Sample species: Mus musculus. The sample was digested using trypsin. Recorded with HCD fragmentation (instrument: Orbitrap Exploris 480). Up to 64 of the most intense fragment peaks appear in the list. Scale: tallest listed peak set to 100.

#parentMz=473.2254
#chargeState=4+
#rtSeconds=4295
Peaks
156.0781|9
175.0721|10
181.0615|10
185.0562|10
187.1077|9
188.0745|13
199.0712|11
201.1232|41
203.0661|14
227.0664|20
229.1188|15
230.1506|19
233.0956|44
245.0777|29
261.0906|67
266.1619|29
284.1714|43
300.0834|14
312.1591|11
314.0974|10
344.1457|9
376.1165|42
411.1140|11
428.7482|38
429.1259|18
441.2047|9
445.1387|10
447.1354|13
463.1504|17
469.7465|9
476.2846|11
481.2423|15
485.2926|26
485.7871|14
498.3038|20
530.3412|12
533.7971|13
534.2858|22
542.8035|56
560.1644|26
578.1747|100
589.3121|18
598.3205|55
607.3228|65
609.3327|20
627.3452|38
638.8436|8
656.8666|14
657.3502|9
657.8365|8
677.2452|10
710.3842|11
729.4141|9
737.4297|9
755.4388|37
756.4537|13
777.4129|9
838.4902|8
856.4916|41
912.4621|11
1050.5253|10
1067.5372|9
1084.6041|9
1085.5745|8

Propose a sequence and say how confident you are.
MEDSDVEDLTKETLHK
Assignment confidence: 99%
Competing matches: nothing close

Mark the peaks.
ion	m/z
b5	578.17
b2	261.09
y10++	607.32
y9++	542.80
y10-H2O++	598.32
a2	233.10
y2	284.17
b3	376.12
internal-VE-CO	201.12
y7	856.49
y7++	428.75
y5	627.35
y6	755.44
internal-ED	245.08
y2-H2O	266.16
b5-H2O	560.16
y8++	485.29
y9-NH3++	534.29
y4	498.30
internal-ED-H2O	227.07
y5-H2O	609.33
internal-TK	230.15
b4	463.15
internal-VE	229.12
internal-ETLH	481.24
y11++	656.87
internal-DS	203.07
internal-EDSD	447.14
y9-H2O++	533.80
y8-H2O++	476.28
internal-DS-H2O	185.06
b4-H2O	445.14
b6	677.25
internal-DS-CO	175.07
internal-DVE	344.15
y6-H2O	737.43
y9	1084.60
y7-H2O	838.49

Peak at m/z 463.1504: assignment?
At m/z 463.1504: b4, corresponding to the first 4 residues (MEDS), charge 1+.

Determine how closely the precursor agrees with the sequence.
The calculated m/z comes out at 473.2254, for an error of 0.0 ppm.

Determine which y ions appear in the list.
y2, y4, y5, y6, y7, y8, y9, y10 and y11.